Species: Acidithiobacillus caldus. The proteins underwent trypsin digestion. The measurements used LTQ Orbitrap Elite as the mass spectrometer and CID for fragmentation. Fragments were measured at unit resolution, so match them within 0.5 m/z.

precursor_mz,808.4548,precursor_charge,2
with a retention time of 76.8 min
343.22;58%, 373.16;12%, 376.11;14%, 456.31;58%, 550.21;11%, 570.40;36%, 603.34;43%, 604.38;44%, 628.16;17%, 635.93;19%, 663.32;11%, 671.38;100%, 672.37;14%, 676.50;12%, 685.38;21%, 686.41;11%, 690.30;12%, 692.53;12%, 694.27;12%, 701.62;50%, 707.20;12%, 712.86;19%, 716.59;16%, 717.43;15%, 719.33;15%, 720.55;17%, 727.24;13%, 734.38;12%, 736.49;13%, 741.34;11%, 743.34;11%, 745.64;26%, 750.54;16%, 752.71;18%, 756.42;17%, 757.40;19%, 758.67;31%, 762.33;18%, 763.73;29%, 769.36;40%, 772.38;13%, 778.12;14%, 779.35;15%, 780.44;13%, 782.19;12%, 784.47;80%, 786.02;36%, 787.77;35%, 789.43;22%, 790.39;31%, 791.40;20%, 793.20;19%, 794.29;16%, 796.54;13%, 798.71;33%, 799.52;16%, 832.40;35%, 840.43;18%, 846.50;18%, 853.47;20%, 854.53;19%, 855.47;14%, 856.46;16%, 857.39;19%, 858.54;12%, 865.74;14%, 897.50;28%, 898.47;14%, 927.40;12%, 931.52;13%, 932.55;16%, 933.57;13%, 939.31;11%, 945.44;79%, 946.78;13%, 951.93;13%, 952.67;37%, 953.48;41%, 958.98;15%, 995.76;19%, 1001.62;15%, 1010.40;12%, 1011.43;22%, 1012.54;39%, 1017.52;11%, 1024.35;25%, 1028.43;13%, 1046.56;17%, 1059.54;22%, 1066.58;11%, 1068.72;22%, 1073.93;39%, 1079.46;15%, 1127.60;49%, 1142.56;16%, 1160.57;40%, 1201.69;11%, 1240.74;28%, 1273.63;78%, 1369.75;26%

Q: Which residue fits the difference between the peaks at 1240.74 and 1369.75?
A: The gap amounts to 129.01; the matching residue is glutamate (E) at residue mass 129.04.

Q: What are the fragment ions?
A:
y3 +PVK	343.22
y4 +L	456.31
y5 +N	570.40
y6 +T	671.38
y7 +I	784.47
y8 +L	897.50
y9 +D	1012.54
y10 +D	1127.60
y11 +I	1240.74
y12 +E	1369.75
y12(2+)	685.38
b3 +VFE	376.11
b5 +ID	604.38
b6 +D	719.33
b7 +L	832.40
b8 +I	945.44
b9 +T	1046.56
b10 +N	1160.57
b11 +L	1273.63
b10-18	1142.56
y6+i	672.37
y8+i	898.47

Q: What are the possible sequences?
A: VFEIDDLITNLPVK (prob. 0.99)

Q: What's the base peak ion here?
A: m/z 671.38 represents y6, namely the last 6 residues (TNLPVK), charge 1+.

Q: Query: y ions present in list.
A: y3, y4, y5, y6, y7, y8, y9, y10, y11 and y12.